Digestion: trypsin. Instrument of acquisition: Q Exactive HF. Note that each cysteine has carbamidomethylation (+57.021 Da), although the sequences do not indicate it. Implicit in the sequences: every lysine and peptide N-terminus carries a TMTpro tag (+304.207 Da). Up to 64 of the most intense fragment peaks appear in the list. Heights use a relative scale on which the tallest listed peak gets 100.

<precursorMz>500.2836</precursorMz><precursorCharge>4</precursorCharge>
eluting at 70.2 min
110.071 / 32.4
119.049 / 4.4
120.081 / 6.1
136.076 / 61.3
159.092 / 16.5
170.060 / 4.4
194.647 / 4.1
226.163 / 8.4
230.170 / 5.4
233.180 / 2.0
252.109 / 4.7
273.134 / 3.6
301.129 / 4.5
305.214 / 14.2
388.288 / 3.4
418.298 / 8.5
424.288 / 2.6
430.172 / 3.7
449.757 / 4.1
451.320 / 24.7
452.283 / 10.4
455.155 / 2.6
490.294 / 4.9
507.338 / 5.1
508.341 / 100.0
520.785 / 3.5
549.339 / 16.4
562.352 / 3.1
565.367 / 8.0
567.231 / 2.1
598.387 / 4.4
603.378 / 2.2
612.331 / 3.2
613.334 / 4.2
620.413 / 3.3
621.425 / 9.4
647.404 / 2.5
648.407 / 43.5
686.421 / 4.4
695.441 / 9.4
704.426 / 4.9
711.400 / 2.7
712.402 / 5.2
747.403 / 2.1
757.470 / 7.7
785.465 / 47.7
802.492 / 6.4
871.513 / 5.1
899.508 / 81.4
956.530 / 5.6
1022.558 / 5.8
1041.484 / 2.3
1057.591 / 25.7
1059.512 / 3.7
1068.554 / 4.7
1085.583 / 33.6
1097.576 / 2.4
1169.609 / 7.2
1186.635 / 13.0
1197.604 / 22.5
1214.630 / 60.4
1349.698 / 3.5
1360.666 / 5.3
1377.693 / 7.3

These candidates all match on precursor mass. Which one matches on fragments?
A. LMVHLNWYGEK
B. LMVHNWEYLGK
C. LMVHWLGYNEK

Answer B: LMVHNWEYLGK. The number of matched b and y ions is 6 for A, 12 for B and 6 for C.

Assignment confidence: 0.99
Fragment assignments:
mz,ion
110.07,imm H
136.08,imm Y
159.09,imm W
226.16,y1++
252.11,int(HN)
273.13,int(NW-CO)
301.13,int(NW)
305.21,cleaved tag
418.30,b1
430.17,int(NWE)
451.32,y1
508.34,y2
549.34,b2
567.23,int(HNWE)
620.41,a3
621.43,y3
648.41,b3
757.47,a4
785.47,b4
871.51,a5
899.51,b5
1057.59,a6
1068.55,b6-NH3
1085.58,b6
1186.64,a7
1197.60,b7-NH3
1214.63,b7
1349.70,a8
1360.67,b8-NH3
1377.69,b8